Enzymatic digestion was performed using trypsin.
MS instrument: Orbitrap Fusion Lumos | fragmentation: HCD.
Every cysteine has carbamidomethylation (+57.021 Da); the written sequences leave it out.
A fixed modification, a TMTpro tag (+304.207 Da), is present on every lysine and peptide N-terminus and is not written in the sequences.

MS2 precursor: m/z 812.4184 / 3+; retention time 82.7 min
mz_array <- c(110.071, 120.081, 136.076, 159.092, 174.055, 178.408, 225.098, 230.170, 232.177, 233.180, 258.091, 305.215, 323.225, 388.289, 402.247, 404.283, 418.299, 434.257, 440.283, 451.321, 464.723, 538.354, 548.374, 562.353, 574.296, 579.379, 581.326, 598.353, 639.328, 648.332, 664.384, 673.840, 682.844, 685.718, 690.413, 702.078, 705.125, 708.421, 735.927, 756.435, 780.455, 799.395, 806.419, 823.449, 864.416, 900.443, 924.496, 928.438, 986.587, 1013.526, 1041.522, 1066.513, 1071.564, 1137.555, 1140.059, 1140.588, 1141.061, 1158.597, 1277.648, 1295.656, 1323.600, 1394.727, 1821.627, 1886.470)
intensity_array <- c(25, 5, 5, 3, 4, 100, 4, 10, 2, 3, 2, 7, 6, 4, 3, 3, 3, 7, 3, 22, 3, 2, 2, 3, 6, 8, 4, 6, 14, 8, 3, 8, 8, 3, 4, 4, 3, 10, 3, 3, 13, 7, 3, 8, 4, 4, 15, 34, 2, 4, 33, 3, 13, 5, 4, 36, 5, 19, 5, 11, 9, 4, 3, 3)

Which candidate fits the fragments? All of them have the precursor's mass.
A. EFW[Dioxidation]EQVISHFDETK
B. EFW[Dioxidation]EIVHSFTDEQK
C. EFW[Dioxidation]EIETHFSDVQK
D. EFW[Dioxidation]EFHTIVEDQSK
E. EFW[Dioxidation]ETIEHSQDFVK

Select B (EFW[Dioxidation]EIVHSFTDEQK). In terms of matched b and y ions, the counts are 5 for A, 20 for B, 8 for C, 6 for D and 5 for E.

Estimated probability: 90%
Fragment annotation:
110.071 immonium H
120.081 immonium F
159.092 immonium W
225.098 internal HS
305.215 whole tag
434.257 b1
451.321 y1
562.353 y2-NH3
579.379 y2
581.326 b2
639.328 b7++
648.332 y8++
673.840 b8-H2O++
682.844 b8++
690.413 y3-H2O
708.421 y3
799.395 b3
806.419 precursor-H2O+++
823.449 y4
864.416 b11++
900.443 a4
924.496 y5
928.438 b4
1013.526 a5
1041.522 b5
1071.564 y6
1140.588 b6
1158.597 y7
1277.648 b7
1295.656 y8
1394.727 y9